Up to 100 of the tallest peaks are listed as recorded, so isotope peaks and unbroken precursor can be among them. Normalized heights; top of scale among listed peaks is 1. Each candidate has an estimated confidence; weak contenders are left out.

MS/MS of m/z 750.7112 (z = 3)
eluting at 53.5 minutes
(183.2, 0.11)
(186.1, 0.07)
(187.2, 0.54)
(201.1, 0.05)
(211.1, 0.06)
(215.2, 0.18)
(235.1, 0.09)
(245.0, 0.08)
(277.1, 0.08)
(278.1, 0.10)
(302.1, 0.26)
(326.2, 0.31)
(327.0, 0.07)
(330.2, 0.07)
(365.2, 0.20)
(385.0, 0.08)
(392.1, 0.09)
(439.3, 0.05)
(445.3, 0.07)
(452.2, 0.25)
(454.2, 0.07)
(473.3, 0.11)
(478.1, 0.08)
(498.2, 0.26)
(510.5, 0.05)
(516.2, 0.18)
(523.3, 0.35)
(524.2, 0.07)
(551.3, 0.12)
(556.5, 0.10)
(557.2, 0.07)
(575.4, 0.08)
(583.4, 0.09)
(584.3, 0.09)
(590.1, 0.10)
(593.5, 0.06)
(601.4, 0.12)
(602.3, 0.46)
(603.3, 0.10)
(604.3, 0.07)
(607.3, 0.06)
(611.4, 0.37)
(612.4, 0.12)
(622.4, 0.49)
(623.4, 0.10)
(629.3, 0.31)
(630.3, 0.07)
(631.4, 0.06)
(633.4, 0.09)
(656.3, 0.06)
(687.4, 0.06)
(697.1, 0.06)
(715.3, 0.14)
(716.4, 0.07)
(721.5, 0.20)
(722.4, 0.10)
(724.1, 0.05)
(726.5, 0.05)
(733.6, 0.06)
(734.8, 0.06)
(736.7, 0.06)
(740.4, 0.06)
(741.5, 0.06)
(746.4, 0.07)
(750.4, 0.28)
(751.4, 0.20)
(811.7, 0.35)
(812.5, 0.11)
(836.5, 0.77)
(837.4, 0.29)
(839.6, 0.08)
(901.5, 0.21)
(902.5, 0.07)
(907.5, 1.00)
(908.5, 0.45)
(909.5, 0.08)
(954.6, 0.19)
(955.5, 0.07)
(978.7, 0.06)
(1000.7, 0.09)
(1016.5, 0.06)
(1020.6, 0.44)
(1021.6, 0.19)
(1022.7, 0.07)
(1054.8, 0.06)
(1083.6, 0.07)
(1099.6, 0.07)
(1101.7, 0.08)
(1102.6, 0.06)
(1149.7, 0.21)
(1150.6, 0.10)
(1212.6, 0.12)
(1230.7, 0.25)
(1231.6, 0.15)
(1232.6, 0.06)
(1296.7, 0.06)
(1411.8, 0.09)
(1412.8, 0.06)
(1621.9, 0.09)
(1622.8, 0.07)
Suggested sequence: TIDEGLPLDFEIADVVASSMK (99%)
PTMs: none
Chemical formula: C99H160N22O35S
Precursor error: -0.9 ppm
Share of listed intensity explained: 66%
Cleavages seen: 17 of 20
Source protein: Glutamine synthetase catalytic region (Ccel_0561, B8I719)
Residues: 33-53
Fragment assignments: 183.2: y3(2+), 187.2: a2, 215.2: b2, 278.1: y2, 302.1: a3, 330.2: b3, 365.2: y3, 452.2: y4, 498.2: b5-H2O, 516.2: b5, 523.3: y5, 524.2: y5 isotope, 551.3: b10(2+), 575.4: y11(2+), 611.4: b6-H2O, 612.4: b6-H2O isotope, 622.4: y6, 623.4: y6 isotope, 629.3: b6, 630.3: b6 isotope, 721.5: y7, 722.4: y7 isotope, 726.5: b7, 811.7: y15(2+), 836.5: y8, 837.4: y8 isotope, 839.6: b8, 907.5: y9, 908.5: y9 isotope, 954.6: b9, 955.5: b9 isotope, 1020.6: y10, 1021.6: y10 isotope, 1083.6: b10-H2O, 1101.7: b10, 1102.6: b10 isotope, 1149.7: y11, 1150.6: y11 isotope, 1212.6: b11-H2O, 1230.7: b11, 1231.6: b11 isotope, 1296.7: y12, 1411.8: y13, 1412.8: y13 isotope, 1621.9: y15, 1622.8: y15 isotope

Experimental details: Recorded for this sample: organism: Ruminiclostridium cellulolyticum + Desulfovibrio vulgaris + Methanospirillum hungatei + Methanosaeta concilii; strain: H10 + Hildenborough + JF-1 + GP6; material: cells (quad-culture cell pellet); medium: modified VM medium with 10 g/L cellulose. Cleaved with trypsin. These are HCD spectra acquired on LTQ Orbitrap Elite. Fragment m/z values are accurate only to about 0.5.